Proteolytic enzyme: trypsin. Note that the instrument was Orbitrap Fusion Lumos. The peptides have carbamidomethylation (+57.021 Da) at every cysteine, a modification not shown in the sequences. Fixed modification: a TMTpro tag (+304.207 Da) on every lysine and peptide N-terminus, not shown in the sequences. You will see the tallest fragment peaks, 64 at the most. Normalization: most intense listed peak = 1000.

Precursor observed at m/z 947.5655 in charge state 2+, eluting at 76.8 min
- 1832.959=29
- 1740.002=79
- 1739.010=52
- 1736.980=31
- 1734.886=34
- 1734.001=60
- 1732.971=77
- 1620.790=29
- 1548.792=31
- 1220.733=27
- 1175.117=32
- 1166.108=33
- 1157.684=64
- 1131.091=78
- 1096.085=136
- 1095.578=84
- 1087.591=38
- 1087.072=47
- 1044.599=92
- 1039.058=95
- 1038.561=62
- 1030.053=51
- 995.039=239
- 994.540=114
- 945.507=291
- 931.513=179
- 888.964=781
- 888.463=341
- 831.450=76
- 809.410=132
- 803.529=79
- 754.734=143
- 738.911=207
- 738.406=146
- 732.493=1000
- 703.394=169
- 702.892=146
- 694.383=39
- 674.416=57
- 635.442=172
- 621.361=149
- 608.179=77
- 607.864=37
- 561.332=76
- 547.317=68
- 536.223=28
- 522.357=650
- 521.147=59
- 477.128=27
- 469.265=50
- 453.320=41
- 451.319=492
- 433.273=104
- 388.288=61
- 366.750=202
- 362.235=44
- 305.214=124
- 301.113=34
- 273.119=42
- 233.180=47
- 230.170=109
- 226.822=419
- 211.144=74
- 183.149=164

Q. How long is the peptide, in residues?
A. Residues: 11.

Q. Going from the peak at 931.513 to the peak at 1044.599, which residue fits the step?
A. Here the gap is 113.086, a match for leucine or isoleucine (L/I) with its residue mass of 113.084.

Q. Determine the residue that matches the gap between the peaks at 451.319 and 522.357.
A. The peaks are 71.038 apart, matching alanine (A) with residue mass 71.037.

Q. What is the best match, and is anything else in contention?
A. QQLQEILSQAK, confident

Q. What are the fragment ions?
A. 451.32 is y_1 +K, 522.36 is y_2 +A, 433.27 is b_1 +Q, 561.33 is b_2 +Q, 674.42 is b_3 +L, 931.51 is b_5 +QE, 1044.60 is b_6 +I, 1157.68 is b_7 +L, 305.21 is cleaved tag

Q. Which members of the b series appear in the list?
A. b1, b2, b3, b5, b6 and b7.

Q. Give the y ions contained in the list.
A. y1 and y2.

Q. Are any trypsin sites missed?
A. No site was missed.